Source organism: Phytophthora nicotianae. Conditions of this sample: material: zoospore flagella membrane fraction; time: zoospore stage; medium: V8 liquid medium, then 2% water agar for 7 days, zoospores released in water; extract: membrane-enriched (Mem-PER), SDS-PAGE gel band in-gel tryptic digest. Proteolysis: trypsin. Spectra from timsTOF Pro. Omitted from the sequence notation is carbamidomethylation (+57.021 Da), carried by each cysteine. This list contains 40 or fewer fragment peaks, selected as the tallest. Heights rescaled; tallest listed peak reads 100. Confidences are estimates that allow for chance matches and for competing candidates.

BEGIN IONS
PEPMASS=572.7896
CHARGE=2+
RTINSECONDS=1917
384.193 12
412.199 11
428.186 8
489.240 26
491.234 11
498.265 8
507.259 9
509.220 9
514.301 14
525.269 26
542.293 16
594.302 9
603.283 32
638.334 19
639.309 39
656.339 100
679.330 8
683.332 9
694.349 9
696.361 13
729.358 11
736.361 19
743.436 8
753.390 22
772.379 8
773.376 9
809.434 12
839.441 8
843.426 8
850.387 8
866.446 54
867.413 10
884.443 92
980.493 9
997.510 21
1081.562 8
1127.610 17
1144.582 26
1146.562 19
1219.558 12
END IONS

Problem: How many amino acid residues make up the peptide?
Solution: The peptide is 11 residues long.

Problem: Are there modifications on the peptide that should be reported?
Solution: No, nothing to report.

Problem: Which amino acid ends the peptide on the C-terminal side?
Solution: Glutamate, i.e. E.

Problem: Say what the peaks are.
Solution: 656.339 b7, 884.443 b9, 639.309 b7-NH3, 603.283 y5, 525.269 b6-NH3, 489.240 y4, 753.390 b8, 997.510 b10, 638.334 b7-H2O, 736.361 b8-NH3, 542.293 b6, 514.301 a6, 867.413 b9-NH3, 980.493 b10-NH3

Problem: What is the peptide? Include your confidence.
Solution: GTGVNINPMLE
Match probability: 99%
Alternative assignments: none

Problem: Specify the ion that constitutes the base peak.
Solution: You are looking at b7 at m/z 656.339, which corresponds to the first 7 residues (GTGVNIN), charge 1+.

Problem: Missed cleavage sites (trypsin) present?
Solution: Missed sites: 0.

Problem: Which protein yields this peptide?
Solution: C2 domain-containing protein (L917_01601, W2LYU8), residues 150 to 160 (other genes whose proteins hold it: 2).

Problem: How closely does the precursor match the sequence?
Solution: Taking 572.7870 as the calculated m/z, the error equals +4.6 ppm.